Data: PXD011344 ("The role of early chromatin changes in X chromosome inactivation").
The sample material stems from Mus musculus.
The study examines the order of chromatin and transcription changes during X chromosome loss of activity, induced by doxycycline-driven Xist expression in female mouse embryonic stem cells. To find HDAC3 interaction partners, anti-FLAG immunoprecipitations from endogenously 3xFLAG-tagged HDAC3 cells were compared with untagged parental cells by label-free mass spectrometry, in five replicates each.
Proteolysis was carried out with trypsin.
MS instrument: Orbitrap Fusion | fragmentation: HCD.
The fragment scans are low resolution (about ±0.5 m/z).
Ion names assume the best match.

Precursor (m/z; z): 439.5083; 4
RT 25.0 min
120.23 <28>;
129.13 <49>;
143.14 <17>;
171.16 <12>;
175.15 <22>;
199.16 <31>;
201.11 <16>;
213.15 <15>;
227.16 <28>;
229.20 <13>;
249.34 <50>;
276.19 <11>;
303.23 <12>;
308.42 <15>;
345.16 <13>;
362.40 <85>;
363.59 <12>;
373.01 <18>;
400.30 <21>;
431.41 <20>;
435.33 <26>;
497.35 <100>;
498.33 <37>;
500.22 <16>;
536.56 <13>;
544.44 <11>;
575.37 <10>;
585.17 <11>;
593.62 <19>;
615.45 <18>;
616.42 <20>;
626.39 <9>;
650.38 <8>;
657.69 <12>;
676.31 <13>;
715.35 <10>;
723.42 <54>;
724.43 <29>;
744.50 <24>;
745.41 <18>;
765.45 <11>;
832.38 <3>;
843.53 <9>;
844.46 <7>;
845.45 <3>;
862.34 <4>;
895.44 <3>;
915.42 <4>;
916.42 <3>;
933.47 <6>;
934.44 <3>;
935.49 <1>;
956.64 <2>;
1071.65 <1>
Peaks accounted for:
ion	m/z
y1-H2O	129.13
y2	303.23
y5^2	308.42
y6^2	373.01
b7^2	400.30
y3	431.41
precursor-H2O^4	435.33
b9-H2O^2	497.35
y13^3	500.22
y9^2	536.56
y4	544.44
y10^2	593.62
y5	615.45
y11^2	657.69
y6	744.50
y7	843.53
b8-NH3	895.44
y8	956.64
y9	1071.65
Likeliest peptide: QEALKNDLVEALKRK, probability 99%
Elemental formula: C76H135N23O24
Monoisotopic mass: 1754.0050 Da
Share of listed intensity explained: 39%
Bond coverage: 11 of 14
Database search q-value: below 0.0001
Neutral mass: 1754.004 Da
Stretches of unproven order: Q1-E2, A3-L4, R14-K15